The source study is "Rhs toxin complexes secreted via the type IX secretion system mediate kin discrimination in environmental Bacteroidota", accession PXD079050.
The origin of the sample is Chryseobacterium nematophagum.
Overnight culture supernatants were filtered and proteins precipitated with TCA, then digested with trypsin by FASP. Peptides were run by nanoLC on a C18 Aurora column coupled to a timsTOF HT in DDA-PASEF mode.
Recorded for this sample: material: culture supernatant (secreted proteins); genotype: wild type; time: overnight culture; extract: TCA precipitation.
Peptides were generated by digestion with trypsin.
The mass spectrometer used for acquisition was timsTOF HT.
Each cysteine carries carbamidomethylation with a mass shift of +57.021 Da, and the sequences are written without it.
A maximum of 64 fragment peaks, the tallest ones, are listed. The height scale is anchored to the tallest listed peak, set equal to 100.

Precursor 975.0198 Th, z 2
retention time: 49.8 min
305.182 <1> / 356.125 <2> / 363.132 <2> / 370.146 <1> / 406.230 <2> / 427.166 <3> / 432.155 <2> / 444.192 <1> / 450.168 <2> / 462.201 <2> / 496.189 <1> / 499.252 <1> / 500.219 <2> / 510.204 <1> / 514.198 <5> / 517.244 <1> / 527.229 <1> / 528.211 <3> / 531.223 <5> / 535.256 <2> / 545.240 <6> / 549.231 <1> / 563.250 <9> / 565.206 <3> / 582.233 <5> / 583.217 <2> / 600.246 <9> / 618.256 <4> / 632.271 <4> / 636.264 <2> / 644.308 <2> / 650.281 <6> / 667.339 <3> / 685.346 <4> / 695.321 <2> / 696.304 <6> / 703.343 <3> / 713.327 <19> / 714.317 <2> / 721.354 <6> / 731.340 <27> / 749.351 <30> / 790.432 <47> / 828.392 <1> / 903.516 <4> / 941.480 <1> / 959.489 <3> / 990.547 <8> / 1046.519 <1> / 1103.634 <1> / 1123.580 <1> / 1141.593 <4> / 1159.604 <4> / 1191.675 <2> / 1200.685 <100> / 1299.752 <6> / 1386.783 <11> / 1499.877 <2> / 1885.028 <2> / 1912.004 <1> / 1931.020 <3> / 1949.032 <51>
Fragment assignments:
305.182 → y3
363.132 → b4
406.230 → y4
432.155 → b5-H2O
450.168 → b5
499.252 → b6-CH4SO
535.256 → a6
545.240 → b6-H2O
563.250 → b6
632.271 → b7-H2O
650.281 → b7
721.354 → a8
731.340 → b8-H2O
749.351 → b8
790.432 → y8
828.392 → b9-H2O
903.516 → y9
941.480 → b10-H2O
959.489 → b10
990.547 → y10
1046.519 → b11
1103.634 → y11
1141.593 → b12-H2O
1159.604 → b12
1200.685 → y12
1299.752 → y13
1386.783 → y14
1499.877 → y15
1949.032 → prec
Candidate peptides:
  GM(+15.99)ASSISVPISIPSSLTGTK (99%)
Modified residues: oxidation on M2
Formula: C83H145N21O30S
Calculated mass: 1948.0187 Da
Mass error: +3.3 ppm
Intensity explained: 77%
Bond coverage: 11 of 19
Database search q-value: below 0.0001
From protein: GEVED domain-containing protein (D1632_15945, A0A3M7LAN5)
Location: 935-954
Measured neutral mass: 1948.025 Da
Order not fixed by the main ion series: G1-S4, P13-L16, G18-K20